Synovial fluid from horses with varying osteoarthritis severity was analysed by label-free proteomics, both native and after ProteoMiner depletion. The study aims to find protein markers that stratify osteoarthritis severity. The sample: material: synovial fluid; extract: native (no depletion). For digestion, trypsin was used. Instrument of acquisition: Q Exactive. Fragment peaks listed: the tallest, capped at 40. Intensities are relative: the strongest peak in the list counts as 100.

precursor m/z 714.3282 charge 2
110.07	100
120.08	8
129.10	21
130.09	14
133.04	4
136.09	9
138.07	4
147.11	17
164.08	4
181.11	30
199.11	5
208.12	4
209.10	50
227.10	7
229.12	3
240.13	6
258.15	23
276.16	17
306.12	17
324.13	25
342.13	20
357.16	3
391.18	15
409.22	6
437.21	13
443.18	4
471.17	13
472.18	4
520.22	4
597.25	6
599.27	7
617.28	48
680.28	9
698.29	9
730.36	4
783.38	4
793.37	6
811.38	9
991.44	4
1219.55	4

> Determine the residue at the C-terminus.
Residue: lysine (K).

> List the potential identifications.
HADIC[+57.0215]TLPEDEK
Reliability: confident, 99%
Alternatives: none

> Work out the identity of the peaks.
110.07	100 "H immonium"
120.08	8 "n/a"
129.10	21 "y1-H2O"
130.09	14 "y1-NH3"
133.04	4 "C(cam) immonium"
136.09	9 "n/a"
138.07	4 "n/a"
147.11	17 "y1"
164.08	4 "n/a"
181.11	30 "a2"
199.11	5 "int(PE-CO)"
208.12	4 "n/a"
209.10	50 "b2"
227.10	7 "int(PE)"
229.12	3 "int(DI)"
240.13	6 "n/a"
258.15	23 "y2-H2O"
276.16	17 "y2"
306.12	17 "b3-H2O"
324.13	25 "b3"
342.13	20 "int(PED)"
357.16	3 "n/a"
391.18	15 "y3"
409.22	6 "a4"
437.21	13 "b4"
443.18	4 "n/a"
471.17	13 "int(PEDE)"
472.18	4 "n/a"
520.22	4 "y4"
597.25	6 "b5"
599.27	7 "y5-H2O"
617.28	48 "y5"
680.28	9 "b6-H2O"
698.29	9 "b6"
730.36	4 "y6"
783.38	4 "a7"
793.37	6 "b7-H2O"
811.38	9 "b7"
991.44	4 "y8"
1219.55	4 "y10"